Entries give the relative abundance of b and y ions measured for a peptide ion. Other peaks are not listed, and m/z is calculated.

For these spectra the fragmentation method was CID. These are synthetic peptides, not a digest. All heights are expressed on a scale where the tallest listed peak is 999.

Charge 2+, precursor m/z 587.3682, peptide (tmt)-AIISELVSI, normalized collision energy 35
219.1339 281 y2
318.2024 53 y3
414.2914 18 b2
431.2864 18 y4
527.3754 53 b3
614.4075 18 b4
743.4501 140 b5
856.5341 438 b6
955.6025 999 b7
1042.6345 18 b8

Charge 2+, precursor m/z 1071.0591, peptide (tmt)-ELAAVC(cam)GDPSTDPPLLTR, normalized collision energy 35
472.2969 20 b2
543.3340 40 b3
614.3711 50 b4
696.4403 999 y6
713.4395 60 b5
714.8430 20 y13^2
873.4702 20 b6
930.4916 10 b7
1045.5186 400 b8
1096.5997 220 y10
1268.6481 20 y12
1428.6787 40 y13
1445.6780 619 b12
1527.7472 10 y14
1598.7843 10 y15

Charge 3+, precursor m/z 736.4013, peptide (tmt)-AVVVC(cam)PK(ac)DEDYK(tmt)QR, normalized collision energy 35
301.2073 120 b1
303.1775 20 y2
400.2757 170 b2
412.2530 999 y4^2
469.7665 50 y5^2
499.3441 210 b3
534.2878 659 y6^2
570.8179 20 b8^2
591.8013 50 y7^2
598.4125 260 b4
635.3392 10 b9^2
660.4354 50 y3
676.8540 20 y8^2
692.8526 10 b10^2
725.3804 210 y9^2
758.4432 200 b5
774.3843 10 b11^2
805.3958 140 y10^2
823.4988 60 y4
855.4960 120 b6
904.4641 40 y12^2
938.5257 30 y5
953.9984 120 y13^2
1017.0425 130 b13^2
1025.6016 460 b7
1067.5682 30 y6
1140.6284 130 b8
1269.6710 10 b9
1384.6980 70 b10
1449.7535 50 y9

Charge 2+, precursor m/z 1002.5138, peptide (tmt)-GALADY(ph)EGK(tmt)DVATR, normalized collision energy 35
287.1917 20 b1
347.2037 30 y3
358.2288 100 b2
446.2722 450 y4
471.3128 170 b3
488.2929 10 y7^2
542.3500 130 b4
561.2991 80 y5
657.3769 999 b5
674.3290 50 y9^2
731.8425 20 y10^2
767.3610 30 y11^2
779.8813 70 b10^2
823.9031 40 y12^2
829.4156 50 b11^2
859.4216 70 y13^2
864.9341 50 b12^2
900.4066 70 b6
915.4579 150 b13^2
918.5570 50 y6
975.5784 350 y7
1029.4492 220 b7
1086.4706 60 b8
1104.6211 60 y8
1347.6508 539 y9
1443.7285 60 b9
1462.6776 80 y10
1533.7147 100 y11
1558.7555 490 b10
1646.7988 40 y12
1657.8239 70 b11
1717.8359 20 y13
1728.8610 40 b12
1829.9087 30 b13

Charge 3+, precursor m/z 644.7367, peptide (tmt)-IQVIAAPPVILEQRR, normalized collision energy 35
230.1430 400 y3^2
294.6642 80 y4^2
343.2543 260 b1
351.2063 10 y5^2
407.7483 90 y6^2
457.2825 20 y7^2
459.2786 100 y3
471.3128 310 b2
505.8089 40 y8^2
554.3353 500 y9^2
570.3813 569 b3
588.3212 70 y4
589.8538 160 y10^2
625.3724 270 y11^2
681.9144 430 y12^2
683.4653 400 b4
701.4053 80 y5
731.4487 380 y13^2
754.5024 609 b5
795.4779 959 y14^2
814.4894 60 y6
825.5396 999 b6
879.5456 529 b14^2
913.5578 30 y7
922.5923 10 b7
1010.6105 100 y8
1107.6633 110 y9
1118.7135 30 b9
1178.7004 20 y10
1249.7375 20 y11
1473.9242 30 b12

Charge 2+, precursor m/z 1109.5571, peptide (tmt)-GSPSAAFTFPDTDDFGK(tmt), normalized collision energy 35
374.2237 150 b2
376.2757 100 y1
433.2972 150 y2
558.3085 140 b4
562.2771 50 y8^2
580.3656 979 y3
629.3456 310 b5
635.8113 20 y9^2
686.3351 20 y10^2
695.3926 689 y4
700.3827 430 b6
810.4195 80 y5
847.4511 509 b7
911.4672 989 y6
922.9489 70 y15^2
948.4988 599 b8
966.4648 50 y16^2
1026.4941 110 y7
1123.5469 999 y8
1192.6200 10 b10
1270.6154 480 y9
1307.6470 679 b11
1371.6630 470 y10
1408.6946 40 b12
1518.7314 290 y11
1523.7216 400 b13
1589.7686 180 y12
1638.7485 490 b14
1660.8057 50 y13
1747.8376 30 y14
1785.8169 40 b15
1842.8384 30 b16
1844.8904 150 y15
1931.9225 20 y16

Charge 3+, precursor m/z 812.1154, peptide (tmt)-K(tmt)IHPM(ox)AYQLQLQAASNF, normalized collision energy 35
280.1292 46 y2
367.1612 46 y3
419.2892 70 b3^2
438.1983 46 y4
509.2354 70 y5
637.2940 139 y6
658.3835 70 b7^2
722.4128 139 b8^2
750.3781 70 y7
778.9548 256 b9^2
837.5711 23 b3
842.9841 767 b10^2
867.9171 23 y15^2
878.4366 23 y8
899.5261 813 b11^2
963.5554 999 b12^2
991.5208 46 y9
999.0740 627 b13^2
1034.5925 744 b14^2
1078.1085 256 b15^2
1135.1300 23 b16^2

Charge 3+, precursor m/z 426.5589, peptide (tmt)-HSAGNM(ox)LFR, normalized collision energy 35
175.1190 285 y1
184.1182 86 b1^2
227.6342 285 b2^2
263.1528 314 b3^2
291.6635 285 b4^2
322.1874 428 y2
348.6850 999 b5^2
367.2291 514 b1
377.1892 285 y6^2
412.7078 86 y7^2
422.2027 57 b6^2
435.2714 514 y3
454.2611 171 b2
456.2238 143 y8^2
478.7447 771 b7^2
525.2983 285 b3
552.2789 171 b8^2
582.3197 428 b4
696.3627 200 b5
753.3712 457 y6